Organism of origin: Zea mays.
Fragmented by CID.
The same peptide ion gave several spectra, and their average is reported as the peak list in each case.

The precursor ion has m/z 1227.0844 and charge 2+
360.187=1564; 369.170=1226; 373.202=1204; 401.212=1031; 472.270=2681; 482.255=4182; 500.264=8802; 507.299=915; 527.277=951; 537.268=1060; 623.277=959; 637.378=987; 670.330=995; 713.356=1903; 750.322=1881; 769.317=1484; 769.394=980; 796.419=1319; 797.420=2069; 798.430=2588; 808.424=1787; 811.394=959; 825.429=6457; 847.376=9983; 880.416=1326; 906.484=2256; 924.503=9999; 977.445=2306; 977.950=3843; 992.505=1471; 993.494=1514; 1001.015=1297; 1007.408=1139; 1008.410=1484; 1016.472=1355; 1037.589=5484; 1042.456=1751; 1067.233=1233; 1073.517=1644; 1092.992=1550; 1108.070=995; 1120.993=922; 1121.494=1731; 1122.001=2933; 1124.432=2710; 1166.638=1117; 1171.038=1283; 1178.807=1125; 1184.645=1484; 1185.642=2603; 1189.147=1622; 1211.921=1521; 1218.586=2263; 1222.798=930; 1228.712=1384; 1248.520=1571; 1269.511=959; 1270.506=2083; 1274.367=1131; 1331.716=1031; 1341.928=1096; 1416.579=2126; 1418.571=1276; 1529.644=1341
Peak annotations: {"360.187": "y3-NH3", "472.270": "a5", "482.255": "b5-H2O", "500.264": "b5", "507.299": "internal VIFF", "750.322": "y6", "825.429": "b8", "847.376": "y7", "906.484": "b9-H2O", "924.503": "b9", "977.445": "y16²⁺", "977.950": "y16²⁺ M+1", "1007.408": "y8", "1037.589": "b10", "1120.993": "y19²⁺", "1121.494": "y19²⁺ M+1", "1122.001": "y19²⁺ M+2", "1166.638": "b11-H2O", "1184.645": "b11", "1218.586": "parent-NH3²⁺", "1269.511": "y10", "1331.716": "b12", "1416.579": "y11", "1529.644": "y12"}
Top hit: IVGTEPDIVIFFDC[+57.0215]PEDEMVK
Confidence: confident
Monoisotopic mass: 2452.1542 Da; Intensity explained: 57%; Cleavages seen: 10 of 20